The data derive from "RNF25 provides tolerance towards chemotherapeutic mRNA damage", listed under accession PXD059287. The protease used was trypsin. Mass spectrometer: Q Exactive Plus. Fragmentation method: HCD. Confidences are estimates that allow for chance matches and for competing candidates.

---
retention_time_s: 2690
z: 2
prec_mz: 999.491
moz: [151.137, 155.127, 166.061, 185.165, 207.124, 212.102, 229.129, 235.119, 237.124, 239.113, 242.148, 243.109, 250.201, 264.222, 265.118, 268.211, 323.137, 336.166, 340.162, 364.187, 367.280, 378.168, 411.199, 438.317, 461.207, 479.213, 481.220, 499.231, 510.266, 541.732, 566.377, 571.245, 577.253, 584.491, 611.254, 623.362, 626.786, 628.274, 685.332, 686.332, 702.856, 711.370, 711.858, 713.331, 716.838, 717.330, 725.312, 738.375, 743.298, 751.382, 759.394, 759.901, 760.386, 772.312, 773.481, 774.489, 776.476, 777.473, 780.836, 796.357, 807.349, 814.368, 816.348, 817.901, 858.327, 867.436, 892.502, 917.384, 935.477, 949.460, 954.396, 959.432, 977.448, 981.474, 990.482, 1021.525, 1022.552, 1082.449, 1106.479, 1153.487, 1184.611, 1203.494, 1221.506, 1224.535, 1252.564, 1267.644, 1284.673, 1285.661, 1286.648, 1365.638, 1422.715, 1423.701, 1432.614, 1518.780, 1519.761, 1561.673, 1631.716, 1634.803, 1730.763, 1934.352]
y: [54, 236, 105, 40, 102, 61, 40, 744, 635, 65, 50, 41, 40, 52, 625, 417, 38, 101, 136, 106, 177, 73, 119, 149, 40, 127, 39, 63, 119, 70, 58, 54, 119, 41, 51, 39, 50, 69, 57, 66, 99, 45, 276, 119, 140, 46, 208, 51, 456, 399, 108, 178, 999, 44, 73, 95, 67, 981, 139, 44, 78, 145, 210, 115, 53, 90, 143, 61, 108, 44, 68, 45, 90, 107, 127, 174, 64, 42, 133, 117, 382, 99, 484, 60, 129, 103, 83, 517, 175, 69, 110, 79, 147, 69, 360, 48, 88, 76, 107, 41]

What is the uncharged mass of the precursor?
In daltons, 1996.967, from (m/z − 1.00728) × 2.

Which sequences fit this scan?
TYVDPHTYEDPNQAVLK(+8) (near certain, 99%)

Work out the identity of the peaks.
155.13 is y1+; 207.12 is internal-PH-CO; 212.10 is internal-PN; 235.12 is internal-PH; 237.12 is a2+; 239.11 is internal-HT; 243.11 is internal-NQ; 250.20 is y2-H2O+; 265.12 is b2+; 268.21 is y2+; 336.17 is internal-PHT; 340.16 is internal-PNQ; 364.19 is b3+; 367.28 is y3+; 378.17 is internal-YVD; 411.20 is internal-PNQA; 438.32 is y4+; 461.21 is b4-H2O+; 479.21 is b4+; 499.23 is internal-PHTY; 510.27 is internal-PNQAV; 566.38 is y5+; 611.25 is b10++; 628.27 is internal-PHTYE; 685.33 is a6+; 702.86 is y12-H2O++; 711.86 is y12++; 713.33 is b6+; 743.30 is internal-PHTYED; 751.38 is y13-H2O++; 760.39 is y13++; 772.31 is b13-NH3++; 777.47 is y7+; 780.84 is b13++; 796.36 is b7-H2O+; 807.35 is b14-H2O++; 814.37 is b7+; 816.35 is b14++; 817.90 is y14++; 867.44 is y15++; 892.50 is y8+; 959.43 is b8-H2O+; 977.45 is b8+; 990.48 is parent-H2O++; 1021.53 is y9+; 1106.48 is b9+; 1184.61 is y10+; 1203.49 is b10-H2O+; 1221.51 is b10+; 1267.64 is y11-H2O+; 1285.66 is y11+; 1422.72 is y12+; 1432.61 is b12+; 1519.76 is y13+; 1631.72 is b14+; 1634.80 is y14+; 1730.76 is b15+